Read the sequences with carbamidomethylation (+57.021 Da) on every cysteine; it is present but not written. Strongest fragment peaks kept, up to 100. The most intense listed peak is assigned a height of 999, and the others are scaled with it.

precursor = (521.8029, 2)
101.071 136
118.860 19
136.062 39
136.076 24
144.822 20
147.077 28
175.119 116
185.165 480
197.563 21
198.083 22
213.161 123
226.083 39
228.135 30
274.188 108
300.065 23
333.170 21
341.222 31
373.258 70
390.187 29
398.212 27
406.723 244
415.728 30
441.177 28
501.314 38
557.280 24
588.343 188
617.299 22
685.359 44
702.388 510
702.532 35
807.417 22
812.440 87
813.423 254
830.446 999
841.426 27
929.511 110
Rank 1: LVQNSQVVR
Posterior probability: 99%
Mods: none
Precursor error: -1.8 ppm
Cleavages seen: 8 of 8
From protein: Small ribosomal subunit protein mS46 (RSM28, Q03430)
Species: Saccharomyces cerevisiae
Measured neutral mass: 1041.591 Da
Order not fixed by the main ion series: none
Peak assignments: 101.071 = immonium Q; 175.119 = y1; 185.165 = a2; 213.161 = b2; 228.135 = int(VQ); 274.188 = y2; 341.222 = b3; 373.258 = y3; 406.723 = y7-18(2+); 415.728 = y7(2+); 501.314 = y4; 588.343 = y5; 685.359 = y6-17; 702.388 = y6; 812.440 = y7-18; 813.423 = y7-17; 830.446 = y7; 929.511 = y8

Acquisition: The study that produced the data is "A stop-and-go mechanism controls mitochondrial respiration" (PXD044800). The sample comes from Saccharomyces cerevisiae. Mitochondria solubilised in digitonin for blue-native PAGE slices, or in Laemmli buffer for SDS-PAGE sections; in-gel tryptic digestion; nano-LC C18 reversed phase; Orbitrap Exploris 480, positive mode, data-dependent HCD MS/MS, label-free. Sample details: material: mitochondria. The peptides result from digestion with trypsin. These spectra were measured on Orbitrap Exploris 480.